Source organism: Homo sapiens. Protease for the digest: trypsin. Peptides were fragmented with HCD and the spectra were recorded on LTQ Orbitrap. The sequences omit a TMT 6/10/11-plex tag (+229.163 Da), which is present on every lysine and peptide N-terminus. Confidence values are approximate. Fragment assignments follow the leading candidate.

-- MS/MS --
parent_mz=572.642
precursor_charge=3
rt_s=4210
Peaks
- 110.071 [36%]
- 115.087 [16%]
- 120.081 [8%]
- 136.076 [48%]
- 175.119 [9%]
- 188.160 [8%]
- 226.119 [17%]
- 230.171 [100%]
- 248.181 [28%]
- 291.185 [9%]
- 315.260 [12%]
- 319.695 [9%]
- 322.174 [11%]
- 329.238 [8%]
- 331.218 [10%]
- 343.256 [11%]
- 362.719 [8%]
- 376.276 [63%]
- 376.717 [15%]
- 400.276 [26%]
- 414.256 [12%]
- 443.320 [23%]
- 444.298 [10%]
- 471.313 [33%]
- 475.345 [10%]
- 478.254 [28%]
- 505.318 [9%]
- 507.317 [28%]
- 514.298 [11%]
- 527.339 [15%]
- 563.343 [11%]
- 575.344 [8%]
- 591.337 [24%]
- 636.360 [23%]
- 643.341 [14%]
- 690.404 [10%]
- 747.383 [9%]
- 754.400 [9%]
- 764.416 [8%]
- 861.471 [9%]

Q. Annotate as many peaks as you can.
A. 136.076 (immonium Y) | 230.171 (tag ion) | 331.218 (b1) | 376.276 (y1) | 414.256 (b2-CH4SO) | 478.254 (b2) | 507.317 (y2) | 527.339 (b3-CH4SO) | 563.343 (a3) | 591.337 (b3) | 636.360 (y3) | 690.404 (b4-CH4SO) | 754.400 (b4) | 764.416 (y4) | 861.471 (y5)

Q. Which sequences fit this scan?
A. TM(+15.99)LYTPQEMK
Certainty: very high, 99%

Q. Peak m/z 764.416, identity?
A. m/z 764.416 is identified as y4, representing the last 4 residues (QEMK), charge 1+.

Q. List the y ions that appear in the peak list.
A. y1, y2, y3, y4 and y5.